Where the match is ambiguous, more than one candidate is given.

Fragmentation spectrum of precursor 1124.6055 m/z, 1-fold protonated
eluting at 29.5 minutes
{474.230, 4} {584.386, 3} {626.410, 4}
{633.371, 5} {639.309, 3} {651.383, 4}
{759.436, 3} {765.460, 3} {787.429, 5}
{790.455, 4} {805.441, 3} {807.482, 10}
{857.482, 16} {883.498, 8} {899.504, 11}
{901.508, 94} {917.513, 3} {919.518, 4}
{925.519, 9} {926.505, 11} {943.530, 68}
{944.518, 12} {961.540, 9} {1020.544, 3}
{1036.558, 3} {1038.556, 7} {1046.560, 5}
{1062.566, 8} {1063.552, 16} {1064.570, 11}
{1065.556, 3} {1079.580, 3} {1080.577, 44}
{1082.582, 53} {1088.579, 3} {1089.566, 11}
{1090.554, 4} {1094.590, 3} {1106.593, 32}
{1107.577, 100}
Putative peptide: TSERTVLRY
Confidence: 99%
Alternative assignments: none close
PTMs: none
Calculated mass: 1123.5986 Da
Intensity explained: 42%
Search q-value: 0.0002
Protein match: Pre-mRNA-splicing factor ATP-dependent RNA helicase DHX16 (DHX16, O60231)
Organism: Homo sapiens
Observed mass: 1123.598 Da
Peak labels:
{474.230, 4} [b(4)] {584.386, 3} [none] {626.410, 4} [none]
{633.371, 5} [y(5)-H2O] {639.309, 3} [none] {651.383, 4} [y(5)]
{759.436, 3} [a(7)] {765.460, 3} [none] {787.429, 5} [b(7)]
{790.455, 4} [y(6)-NH3] {805.441, 3} [none] {807.482, 10} [y(6)]
{857.482, 16} [none] {883.498, 8} [none] {899.504, 11} [none]
{901.508, 94} [none] {917.513, 3} [none] {919.518, 4} [none]
{925.519, 9} [b(8)-H2O] {926.505, 11} [b(8)-NH3] {943.530, 68} [b(8)]
{944.518, 12} [none] {961.540, 9} [none] {1020.544, 3} [none]
{1036.558, 3} [none] {1038.556, 7} [none] {1046.560, 5} [none]
{1062.566, 8} [none] {1063.552, 16} [none] {1064.570, 11} [none]
{1065.556, 3} [none] {1079.580, 3} [none] {1080.577, 44} [none]
{1082.582, 53} [none] {1088.579, 3} [none] {1089.566, 11} [none]
{1090.554, 4} [none] {1094.590, 3} [none] {1106.593, 32} [precursor-H2O]
{1107.577, 100} [precursor-NH3]

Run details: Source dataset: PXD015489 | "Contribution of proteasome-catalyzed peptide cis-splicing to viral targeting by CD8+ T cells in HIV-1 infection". Source organism: Homo sapiens. Experimental condition: strain: C8166; material: T cell line cells; treatment: uninfected; extract: HLA class I-bound peptides (W6/32 immunoprecipitation). Protease: none. Spectra from Orbitrap Fusion Lumos.